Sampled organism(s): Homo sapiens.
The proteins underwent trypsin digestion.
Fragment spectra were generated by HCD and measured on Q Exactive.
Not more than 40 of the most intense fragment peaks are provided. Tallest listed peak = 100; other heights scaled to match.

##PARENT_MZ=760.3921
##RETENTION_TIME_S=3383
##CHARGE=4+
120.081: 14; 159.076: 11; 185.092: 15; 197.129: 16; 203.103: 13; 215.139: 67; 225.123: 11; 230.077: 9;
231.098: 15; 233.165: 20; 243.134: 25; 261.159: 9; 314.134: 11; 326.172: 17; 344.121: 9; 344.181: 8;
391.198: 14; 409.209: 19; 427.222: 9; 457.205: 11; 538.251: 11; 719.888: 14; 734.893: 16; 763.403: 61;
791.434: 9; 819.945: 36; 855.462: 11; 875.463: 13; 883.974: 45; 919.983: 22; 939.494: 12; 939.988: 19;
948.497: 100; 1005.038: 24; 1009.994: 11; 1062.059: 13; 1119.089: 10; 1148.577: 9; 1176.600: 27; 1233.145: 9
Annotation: y_11²⁺ (719.89), y_12²⁺ (763.40), y_13²⁺ (819.95), y_14²⁺ (883.97), y_15²⁺ (948.50), y_16²⁺ (1005.04), y_17²⁺ (1062.06), y_18²⁺ (1119.09), y_19²⁺ (1176.60), y_20²⁺ (1233.15), b_2 (243.13), b_3 (344.18), y_14-NH3²⁺ (875.46), y_15-H2O²⁺ (939.49), y_15-NH3²⁺ (939.99), b_2-H2O (225.12), b_3-H2O (326.17), b_4-H2O (427.22), a_2 (215.14), int TT-H2O (185.09), int TT (203.10), int DN (230.08), int TE (231.10), int DNN (344.12), int IDNN (457.21)
Leading candidate: ELTTEIDNNIEQISSYK[Carbamidomethyl]SEITELRR - 25%; alternatively ELTTEIDNNIEQISSYKSE[Carbamidomethyl]ITELRR - 20%; alternatively ELTTEIDNNIEQISSYKSEITE[Carbamidomethyl]LRR - 20%; alternatively none of these - 35%
Neutral mass: 3037.539 Da